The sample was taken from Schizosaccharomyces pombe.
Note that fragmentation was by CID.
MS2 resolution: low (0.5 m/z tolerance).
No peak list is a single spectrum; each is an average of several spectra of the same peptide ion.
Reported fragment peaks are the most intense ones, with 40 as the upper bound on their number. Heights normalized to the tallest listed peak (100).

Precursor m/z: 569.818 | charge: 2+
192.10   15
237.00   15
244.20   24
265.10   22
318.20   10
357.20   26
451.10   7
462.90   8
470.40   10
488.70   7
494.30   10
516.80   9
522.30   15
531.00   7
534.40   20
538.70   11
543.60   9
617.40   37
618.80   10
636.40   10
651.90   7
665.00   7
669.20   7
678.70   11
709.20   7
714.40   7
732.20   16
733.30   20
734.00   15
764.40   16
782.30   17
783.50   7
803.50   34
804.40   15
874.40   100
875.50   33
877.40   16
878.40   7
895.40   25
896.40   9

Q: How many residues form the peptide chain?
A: Length: 9 residues.

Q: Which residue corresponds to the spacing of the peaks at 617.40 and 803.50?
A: Peak-to-peak difference 186.10; matches tryptophan (W), residue mass 186.08.

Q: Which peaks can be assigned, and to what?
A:
237.00 a2
244.20 y2
265.10 b2
318.20 b3-H2O
357.20 y3
470.40 y4
522.30 b4
617.40 y5
669.20 b5
764.40 b6-H2O
782.30 b6
803.50 y6
804.40 y6 iso1
874.40 y7
875.50 y7 iso1
877.40 b7-H2O
878.40 b7-H2O iso1
895.40 b7
896.40 b7 iso1

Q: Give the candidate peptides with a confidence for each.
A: YTAWFLLPK (firm)

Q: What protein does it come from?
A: ATP-dependent helicase upf1 (upf1, Q09820), residues 262 to 270.

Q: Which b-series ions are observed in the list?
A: b2, b4, b5, b6 and b7.

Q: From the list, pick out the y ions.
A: y2, y3, y4, y5, y6 and y7.

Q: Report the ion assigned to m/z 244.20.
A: The peak at m/z 244.20 is assigned to y2, which represents the last 2 residues (PK), charge 1+.